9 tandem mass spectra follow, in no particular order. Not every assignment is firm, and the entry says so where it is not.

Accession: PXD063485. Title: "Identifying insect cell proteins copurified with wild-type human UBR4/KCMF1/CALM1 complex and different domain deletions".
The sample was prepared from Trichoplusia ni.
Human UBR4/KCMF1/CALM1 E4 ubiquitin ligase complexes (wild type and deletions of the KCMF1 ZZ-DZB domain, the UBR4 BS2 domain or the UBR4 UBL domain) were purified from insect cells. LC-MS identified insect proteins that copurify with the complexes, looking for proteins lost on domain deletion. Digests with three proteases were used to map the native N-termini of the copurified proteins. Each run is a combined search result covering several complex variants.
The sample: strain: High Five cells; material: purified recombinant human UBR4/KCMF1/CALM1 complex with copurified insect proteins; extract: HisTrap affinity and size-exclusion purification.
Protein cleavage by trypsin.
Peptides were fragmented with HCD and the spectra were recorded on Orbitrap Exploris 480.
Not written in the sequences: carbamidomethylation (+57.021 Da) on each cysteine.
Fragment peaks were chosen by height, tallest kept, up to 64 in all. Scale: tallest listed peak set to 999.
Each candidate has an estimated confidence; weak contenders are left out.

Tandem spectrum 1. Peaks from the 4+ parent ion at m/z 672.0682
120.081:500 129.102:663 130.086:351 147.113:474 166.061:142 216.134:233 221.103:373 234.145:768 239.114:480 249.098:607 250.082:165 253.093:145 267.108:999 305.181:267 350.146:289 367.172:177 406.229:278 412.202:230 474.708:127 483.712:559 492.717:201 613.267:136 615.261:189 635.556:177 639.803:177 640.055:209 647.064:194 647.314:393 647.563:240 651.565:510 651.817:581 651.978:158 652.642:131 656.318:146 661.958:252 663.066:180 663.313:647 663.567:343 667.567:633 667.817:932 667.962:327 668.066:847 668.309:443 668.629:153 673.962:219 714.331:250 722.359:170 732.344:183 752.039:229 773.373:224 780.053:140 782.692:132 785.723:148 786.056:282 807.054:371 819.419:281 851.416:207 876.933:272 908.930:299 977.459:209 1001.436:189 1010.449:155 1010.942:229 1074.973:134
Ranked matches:
- EHTHQVHDMQLSRDGTM[Oxidation]FITASK - 0.60
- EHTHQVHDM[Oxidation]QLSRDGTMFITASK - 0.25
Protein's organism: Trichoplusia ni
Fragment matches (top candidate):
ion	m/z
y1	147.113
y2	234.145
y3	305.181
y4	406.229
y15^2+	851.416
y16^2+	908.930
y17^2+	977.459
y17^3+	651.978
y20^3+	773.373
y21^3+	807.054
y22^4+	639.803
b2	267.108
b6	732.344
b8^2+	492.717
b17^2+	1010.449
b17^3+	673.962
y1-H2O	129.102
y1-NH3	130.086
y2-H2O	216.134
y12-H2O^2+	656.318
y15-CH4SO^2+	819.419
y16-CH4SO^2+	876.933
b2-H2O	249.098
b3-H2O	350.146
b5-H2O	615.261
b6-H2O	714.331
b8-H2O^2+	483.712
b10-H2O^2+	613.267
b17-H2O^2+	1001.436
b18-H2O^2+	1074.973
a2	239.114
precursor-H2O^4+	667.567
precursor-NH3^4+	667.817
internal-HD	253.093
internal-THQ	367.172
F immonium	120.081
y22^4+ 13C	640.055
precursor-NH3^4+ 13C	668.066
b17^2+ 13C	1010.942

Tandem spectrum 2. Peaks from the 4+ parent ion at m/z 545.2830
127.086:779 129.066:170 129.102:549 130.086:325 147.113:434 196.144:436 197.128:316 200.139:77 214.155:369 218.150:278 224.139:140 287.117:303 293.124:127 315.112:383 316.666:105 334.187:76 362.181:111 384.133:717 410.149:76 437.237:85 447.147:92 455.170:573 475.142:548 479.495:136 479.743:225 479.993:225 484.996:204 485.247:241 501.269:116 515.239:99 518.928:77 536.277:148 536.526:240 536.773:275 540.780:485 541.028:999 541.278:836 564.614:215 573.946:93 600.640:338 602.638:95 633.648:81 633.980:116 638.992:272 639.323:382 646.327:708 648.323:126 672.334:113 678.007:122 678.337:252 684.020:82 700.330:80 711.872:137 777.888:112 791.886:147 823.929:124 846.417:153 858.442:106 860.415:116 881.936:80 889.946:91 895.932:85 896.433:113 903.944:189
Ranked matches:
- QIHNRIQQLNFRDCHAK - 0.90
Share of listed intensity explained: 46% | Bond coverage: 6 of 16 | Protein's organism: Trichoplusia ni
Fragment matches:
ion	m/z
y1	147.113
y2	218.150
y4	515.239
y14^3+	600.640
y15^3+	646.327
y15^4+	484.996
y16^3+	684.020
b16^3+	678.007
y1-H2O	129.102
y1-NH3	130.086
y2-H2O	200.139
y11-NH3^2+	700.330
b2-H2O	224.139
b3-NH3	362.181
b5-NH3^2+	316.666
b7-NH3^2+	437.237
b8-NH3^2+	501.269
b13-NH3^2+	823.929
b14-NH3^2+	903.944
a2	214.155
precursor-H2O^4+	540.780
precursor-NH3^4+	541.028
y15^4+ 13C	485.247
precursor-NH3^4+ 13C	541.278
b16^3+ 13C	678.337

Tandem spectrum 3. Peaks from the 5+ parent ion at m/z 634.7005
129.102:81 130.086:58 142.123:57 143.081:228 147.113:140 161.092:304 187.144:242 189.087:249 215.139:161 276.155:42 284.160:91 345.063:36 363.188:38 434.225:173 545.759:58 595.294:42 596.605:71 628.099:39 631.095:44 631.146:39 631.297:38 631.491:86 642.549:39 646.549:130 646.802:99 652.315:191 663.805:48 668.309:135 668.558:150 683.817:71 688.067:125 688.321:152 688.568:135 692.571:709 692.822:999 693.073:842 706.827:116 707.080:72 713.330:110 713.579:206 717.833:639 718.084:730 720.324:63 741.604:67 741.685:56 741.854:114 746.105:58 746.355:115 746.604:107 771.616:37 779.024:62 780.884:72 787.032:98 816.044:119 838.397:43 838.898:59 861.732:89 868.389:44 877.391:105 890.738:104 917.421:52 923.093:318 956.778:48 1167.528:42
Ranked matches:
- STITPSHSHSRSTDDSGINVSRNPSDASEK - 0.99
Share of listed intensity explained: 27% | Bond coverage: 18 of 29 | Protein's organism: Trichoplusia ni
Fragment matches:
ion	m/z
y1	147.113
y2	276.155
y3	363.188
y4	434.225
y10^2+	545.759
y11^2+	595.294
y12^2+	652.315
y15^2+	780.884
y16^2+	838.397
y18^3+	631.297
y22^3+	787.032
y23^3+	816.044
y24^3+	861.732
y25^3+	890.738
y26^3+	923.093
y27^3+	956.778
b2	189.087
b17^2+	877.391
y1-H2O	129.102
y1-NH3	130.086
b3-H2O	284.160
b17-H2O^2+	868.389
a2	161.092
precursor-H2O^5+	631.095
y16^2+ 13C	838.898

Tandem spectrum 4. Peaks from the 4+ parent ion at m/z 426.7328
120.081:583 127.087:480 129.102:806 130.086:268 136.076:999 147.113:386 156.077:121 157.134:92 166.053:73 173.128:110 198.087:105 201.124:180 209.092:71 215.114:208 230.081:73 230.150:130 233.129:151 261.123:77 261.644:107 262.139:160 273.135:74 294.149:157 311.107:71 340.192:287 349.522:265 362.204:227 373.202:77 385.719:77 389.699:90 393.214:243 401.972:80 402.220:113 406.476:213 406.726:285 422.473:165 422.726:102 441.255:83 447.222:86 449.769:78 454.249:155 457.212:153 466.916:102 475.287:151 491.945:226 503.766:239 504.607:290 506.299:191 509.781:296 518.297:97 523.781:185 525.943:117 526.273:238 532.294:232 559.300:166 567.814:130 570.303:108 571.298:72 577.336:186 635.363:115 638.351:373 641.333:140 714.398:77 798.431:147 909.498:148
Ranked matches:
- KIDRHLYHALYM[Oxidation]K - 0.99
Share of listed intensity explained: 42% | Bond coverage: 7 of 12 | Protein's organism: Trichoplusia ni
Fragment matches:
ion	m/z
y1	147.113
y2	294.149
y3	457.212
y4	570.303
y5	641.333
y6^2+	389.699
y12^3+	525.943
b8^2+	532.294
b9^2+	567.814
y1-H2O	129.102
y1-NH3	130.086
y2-CH4SO	230.150
y3-CH4SO	393.214
y4-CH4SO	506.299
y5-CH4SO	577.336
y6-CH4SO	714.398
b7-NH3	909.498
b8-NH3^2+	523.781
b9-NH3^2+	559.300
precursor-NH3^4+	422.473
Y immonium	136.076
precursor-NH3^4+ 13C	422.726

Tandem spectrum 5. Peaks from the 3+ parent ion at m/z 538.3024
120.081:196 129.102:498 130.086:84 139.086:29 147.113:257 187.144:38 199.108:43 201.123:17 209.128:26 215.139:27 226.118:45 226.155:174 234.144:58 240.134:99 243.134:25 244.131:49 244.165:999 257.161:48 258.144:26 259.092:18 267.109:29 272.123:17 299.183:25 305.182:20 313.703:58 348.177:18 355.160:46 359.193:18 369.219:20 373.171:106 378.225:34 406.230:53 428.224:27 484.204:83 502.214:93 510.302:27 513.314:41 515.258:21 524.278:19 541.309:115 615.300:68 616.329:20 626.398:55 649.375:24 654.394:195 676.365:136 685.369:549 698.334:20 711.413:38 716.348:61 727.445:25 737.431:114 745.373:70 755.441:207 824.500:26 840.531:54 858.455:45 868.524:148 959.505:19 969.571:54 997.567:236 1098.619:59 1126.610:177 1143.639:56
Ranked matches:
- AARELLTLEEKDPK - 0.99
Share of listed intensity explained: 82% | Bond coverage: 11 of 13 | Protein's organism: Trichoplusia ni
Fragment matches:
ion	m/z
y1	147.113
y2	244.165
y3	359.193
y5	616.329
y6	745.373
y7	858.455
y8	959.505
b3	299.183
b4	428.224
b5	541.309
b6	654.394
b7	755.441
b7^2+	378.225
b8	868.524
b9	997.567
b10	1126.610
b12^2+	685.369
y1-H2O	129.102
y1-NH3	130.086
y2-H2O	226.155
b5-NH3	524.278
b7-H2O	737.431
b7-H2O^2+	369.219
b12-H2O^2+	676.365
a5	513.314
a6	626.398
a7	727.445
a8	840.531
a9	969.571
a10	1098.619
internal-LT-CO	187.144
internal-LT	215.139
internal-EK-H2O	240.134
internal-EL	243.134
internal-KD	244.131
internal-EK	258.144
internal-EE	259.092
internal-EKD-H2O	355.160
internal-EKD	373.171
internal-EEKD	502.214

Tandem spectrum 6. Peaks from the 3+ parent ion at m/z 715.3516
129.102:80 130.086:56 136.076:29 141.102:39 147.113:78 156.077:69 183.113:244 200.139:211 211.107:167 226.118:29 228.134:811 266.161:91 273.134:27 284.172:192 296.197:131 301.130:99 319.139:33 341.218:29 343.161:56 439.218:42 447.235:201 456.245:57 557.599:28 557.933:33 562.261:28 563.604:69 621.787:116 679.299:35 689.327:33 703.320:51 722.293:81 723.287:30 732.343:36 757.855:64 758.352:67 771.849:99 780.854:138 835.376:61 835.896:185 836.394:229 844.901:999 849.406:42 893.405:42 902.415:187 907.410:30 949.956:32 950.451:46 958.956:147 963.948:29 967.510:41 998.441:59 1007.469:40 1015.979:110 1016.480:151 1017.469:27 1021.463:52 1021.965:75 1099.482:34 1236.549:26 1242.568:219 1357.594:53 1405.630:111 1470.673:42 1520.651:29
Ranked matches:
- LNIDPQARHTYICDYHK - 0.99
Share of listed intensity explained: 71% | Bond coverage: 14 of 16 | Protein's organism: Trichoplusia ni
Fragment matches:
ion	m/z
y1	147.113
y2	284.172
y3	447.235
y4	562.261
y5	722.293
y6	835.376
y7	998.441
y8	1099.482
y9	1236.549
y11^2+	732.343
y13^2+	844.901
y14^2+	902.415
y15^2+	958.956
y16^2+	1015.979
b2	228.134
b3	341.218
b4	456.245
b14^2+	849.406
y1-H2O	129.102
y1-NH3	130.086
y2-H2O	266.161
y13-H2O^2+	835.896
y13-NH3^2+	836.394
y14-H2O^2+	893.405
y15-H2O^2+	949.956
y15-NH3^2+	950.451
y16-NH3^2+	1007.469
b2-NH3	211.107
b4-NH3	439.218
a2	200.139
internal-PQ	226.118
internal-YH-CO	273.134
internal-YH	301.130
internal-NID	343.161
Y immonium	136.076
y16^2+ 13C	1016.480

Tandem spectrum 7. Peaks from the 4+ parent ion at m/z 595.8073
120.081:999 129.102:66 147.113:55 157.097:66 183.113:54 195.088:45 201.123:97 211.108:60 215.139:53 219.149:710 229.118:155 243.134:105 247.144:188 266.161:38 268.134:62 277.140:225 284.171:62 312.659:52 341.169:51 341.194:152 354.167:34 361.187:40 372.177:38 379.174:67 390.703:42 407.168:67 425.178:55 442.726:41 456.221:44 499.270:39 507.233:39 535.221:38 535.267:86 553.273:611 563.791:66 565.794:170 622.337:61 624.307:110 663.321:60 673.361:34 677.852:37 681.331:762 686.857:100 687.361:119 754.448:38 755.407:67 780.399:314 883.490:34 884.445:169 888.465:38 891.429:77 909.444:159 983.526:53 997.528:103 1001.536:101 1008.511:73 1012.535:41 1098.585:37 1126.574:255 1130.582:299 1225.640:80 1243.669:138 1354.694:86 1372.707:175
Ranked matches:
- FVNEERLLEIEVEVGAPDGHK - 0.99
Share of listed intensity explained: 85% | Bond coverage: 16 of 20 | Protein's organism: Trichoplusia ni
Fragment matches:
ion	m/z
y1	147.113
y2	284.171
y3	341.194
y4	456.221
y5	553.273
y5^2+	277.140
y6	624.307
y6^2+	312.659
y7	681.331
y7^2+	341.169
y8	780.399
y8^2+	390.703
y9	909.444
y10	1008.511
b2	247.144
b3	361.187
b7	888.465
b8	1001.536
b9	1130.582
b9^2+	565.794
b10	1243.669
b10^2+	622.337
b11	1372.707
b11^2+	686.857
y1-H2O	129.102
y2-H2O	266.161
y5-H2O	535.267
y5-H2O^2+	268.134
y7-H2O	663.321
y9-H2O	891.429
b8-H2O	983.526
b11-H2O	1354.694
b11-H2O^2+	677.852
a2	219.149
internal-VG	157.097
internal-GH	195.088
internal-EV-CO	201.123
internal-EV-H2O	211.108
internal-LE-CO	215.139
internal-EV	229.118
internal-LE	243.134
internal-EIE-H2O	354.167
internal-EIE	372.177
internal-PDGH	407.168
F immonium	120.081
b11^2+ 13C	687.361

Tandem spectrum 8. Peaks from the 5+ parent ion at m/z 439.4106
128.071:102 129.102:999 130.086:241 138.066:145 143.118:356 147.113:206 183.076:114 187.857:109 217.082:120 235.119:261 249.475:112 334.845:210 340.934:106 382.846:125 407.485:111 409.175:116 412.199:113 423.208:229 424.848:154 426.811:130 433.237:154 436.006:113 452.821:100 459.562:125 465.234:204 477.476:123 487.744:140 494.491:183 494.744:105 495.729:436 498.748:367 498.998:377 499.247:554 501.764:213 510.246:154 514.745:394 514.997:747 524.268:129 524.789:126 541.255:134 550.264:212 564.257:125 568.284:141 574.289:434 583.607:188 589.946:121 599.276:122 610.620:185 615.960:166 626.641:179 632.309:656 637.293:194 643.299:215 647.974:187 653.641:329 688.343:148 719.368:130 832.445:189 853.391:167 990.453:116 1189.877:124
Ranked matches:
- HPGGRGNAGGEHHHRINM[Oxidation]DK - 0.90
Share of listed intensity explained: 25% | Bond coverage: 6 of 19 | Protein's organism: Trichoplusia ni
Fragment matches:
ion	m/z
y1	147.113
y3	409.175
y7^2+	465.234
y18^3+	653.641
b2	235.119
b11	990.453
b11^2+	495.729
b12^2+	564.257
y1-H2O	129.102
y1-NH3	130.086
y7-CH4SO^2+	433.237
precursor-NH3^5+	436.006

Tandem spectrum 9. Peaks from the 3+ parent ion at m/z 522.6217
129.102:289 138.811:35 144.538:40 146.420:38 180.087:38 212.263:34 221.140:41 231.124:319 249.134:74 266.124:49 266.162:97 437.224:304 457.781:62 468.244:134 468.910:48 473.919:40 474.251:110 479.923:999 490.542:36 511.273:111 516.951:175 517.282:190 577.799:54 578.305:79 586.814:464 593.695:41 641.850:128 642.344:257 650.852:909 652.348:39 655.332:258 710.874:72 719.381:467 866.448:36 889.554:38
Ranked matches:
- KHQEELAAARERK - 0.90
Share of listed intensity explained: 63% | Bond coverage: 3 of 12 | Protein's organism: Trichoplusia ni
Fragment matches:
ion	m/z
y8^2+	457.781
y11^2+	650.852
y12^2+	719.381
y12^3+	479.923
b2	266.162
y1-H2O	129.102
y10-NH3^2+	578.305
y11-H2O^2+	641.850
y11-NH3^2+	642.344
y12-NH3^2+	710.874
b2-NH3	249.134
precursor-NH3^3+	516.951
internal-HQ	266.124
precursor-NH3^3+ 13C	517.282